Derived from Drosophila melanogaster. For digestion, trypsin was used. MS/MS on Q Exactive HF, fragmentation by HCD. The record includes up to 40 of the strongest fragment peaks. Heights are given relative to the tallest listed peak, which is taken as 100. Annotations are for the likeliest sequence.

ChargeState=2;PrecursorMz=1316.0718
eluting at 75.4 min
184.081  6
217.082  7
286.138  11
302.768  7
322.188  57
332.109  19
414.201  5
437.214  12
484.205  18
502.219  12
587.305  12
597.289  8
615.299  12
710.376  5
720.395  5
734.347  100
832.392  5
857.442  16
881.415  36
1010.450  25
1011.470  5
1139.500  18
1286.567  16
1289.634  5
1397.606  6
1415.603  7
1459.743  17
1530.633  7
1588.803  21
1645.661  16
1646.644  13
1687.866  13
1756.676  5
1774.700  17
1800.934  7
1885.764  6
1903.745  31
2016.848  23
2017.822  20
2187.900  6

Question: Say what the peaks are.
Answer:
| m/z | ion |
|---|---|
| 322.19 | y2 +FR |
| 437.21 | y3 +D |
| 734.35 | y6 +PAE |
| 881.42 | y7 +F |
| 1010.45 | y8 +E |
| 1139.50 | y9 +E |
| 1286.57 | y10 +F |
| 1415.60 | y11 +E |
| 1530.63 | y12 +D |
| 1645.66 | y13 +D |
| 1774.70 | y14 +E |
| 1903.75 | y15 +E |
| 2016.85 | y16 +L |
| 217.08 | b2 +SE |
| 332.11 | b3 +D |
| 502.22 | b5 +LG |
| 615.30 | b6 +L |
| 1397.61 | y11-H2O |
| 1756.68 | y14-H2O |
| 1885.76 | y15-H2O |
| 484.21 | b5-H2O |
| 597.29 | b6-H2O |
| 710.38 | b7-H2O |
| 587.31 | a6 |
| 286.14 | int. DLG |

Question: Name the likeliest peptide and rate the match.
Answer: SEDLGLLEEDDEFEEFPAEDFR (prob. 99%)

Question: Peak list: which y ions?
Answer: y2, y3, y6, y7, y8, y9, y10, y11, y12, y13, y14, y15 and y16.